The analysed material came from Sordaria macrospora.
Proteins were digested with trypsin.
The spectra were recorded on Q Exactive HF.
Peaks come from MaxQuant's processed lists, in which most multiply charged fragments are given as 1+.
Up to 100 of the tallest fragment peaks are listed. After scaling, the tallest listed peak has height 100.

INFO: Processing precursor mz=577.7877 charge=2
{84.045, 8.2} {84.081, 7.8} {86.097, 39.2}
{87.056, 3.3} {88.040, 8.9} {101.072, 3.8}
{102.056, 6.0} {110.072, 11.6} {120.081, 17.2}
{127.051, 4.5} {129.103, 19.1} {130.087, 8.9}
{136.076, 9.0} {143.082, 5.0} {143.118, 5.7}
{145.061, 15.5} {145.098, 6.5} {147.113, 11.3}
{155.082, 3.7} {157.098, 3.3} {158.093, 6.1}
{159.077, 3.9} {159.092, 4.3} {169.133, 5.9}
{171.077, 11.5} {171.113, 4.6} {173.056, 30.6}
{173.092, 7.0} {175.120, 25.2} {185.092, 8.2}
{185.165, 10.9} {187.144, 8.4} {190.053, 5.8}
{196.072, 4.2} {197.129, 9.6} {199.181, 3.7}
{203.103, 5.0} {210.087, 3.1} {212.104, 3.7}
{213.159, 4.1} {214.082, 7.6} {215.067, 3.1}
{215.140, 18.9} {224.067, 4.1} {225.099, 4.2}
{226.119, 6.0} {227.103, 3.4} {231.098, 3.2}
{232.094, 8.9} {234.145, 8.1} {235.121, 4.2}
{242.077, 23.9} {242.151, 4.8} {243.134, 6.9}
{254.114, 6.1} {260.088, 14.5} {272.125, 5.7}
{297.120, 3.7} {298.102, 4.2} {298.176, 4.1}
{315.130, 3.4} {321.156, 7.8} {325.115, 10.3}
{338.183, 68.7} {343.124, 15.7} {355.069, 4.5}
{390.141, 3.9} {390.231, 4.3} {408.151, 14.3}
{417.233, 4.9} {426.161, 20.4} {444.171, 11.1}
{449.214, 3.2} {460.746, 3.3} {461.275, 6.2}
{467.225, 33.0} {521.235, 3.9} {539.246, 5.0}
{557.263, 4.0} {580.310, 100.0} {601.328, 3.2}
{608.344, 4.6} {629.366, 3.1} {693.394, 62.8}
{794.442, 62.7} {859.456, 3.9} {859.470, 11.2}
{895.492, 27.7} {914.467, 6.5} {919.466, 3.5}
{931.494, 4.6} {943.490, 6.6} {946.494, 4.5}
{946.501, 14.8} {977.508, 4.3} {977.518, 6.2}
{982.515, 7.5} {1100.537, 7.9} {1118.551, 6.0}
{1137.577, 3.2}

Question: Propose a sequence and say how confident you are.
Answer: DGSTTIIEYR (0.99)

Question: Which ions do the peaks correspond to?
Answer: 84.045 is Imm-E-18, 86.097 is Imm-L/I, 88.040 is a1, 102.056 is Imm-E, 136.076 is Imm-Y, 145.061 is a2, 158.093 is y1-17, 173.056 is b2, 175.120 is y1, 185.092 is TT-18 internal, 187.144 is TI-28 internal, 197.129 is TI-18 internal, 203.103 is TT internal, 215.140 is TI internal, 232.094 is a3, 242.077 is b3-18, 243.134 is IE internal, 260.088 is b3, 321.156 is y2-17, 338.183 is y2, 343.124 is b4-18, 444.171 is b5-18, 449.214 is y3-18, 467.225 is y3, 557.263 is b6-18, 580.310 is y4, 693.394 is y5, 794.442 is y6, 895.492 is y7, 982.515 is y8

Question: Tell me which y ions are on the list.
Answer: y1, y2, y3, y4, y5, y6, y7 and y8.

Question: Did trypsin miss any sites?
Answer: None.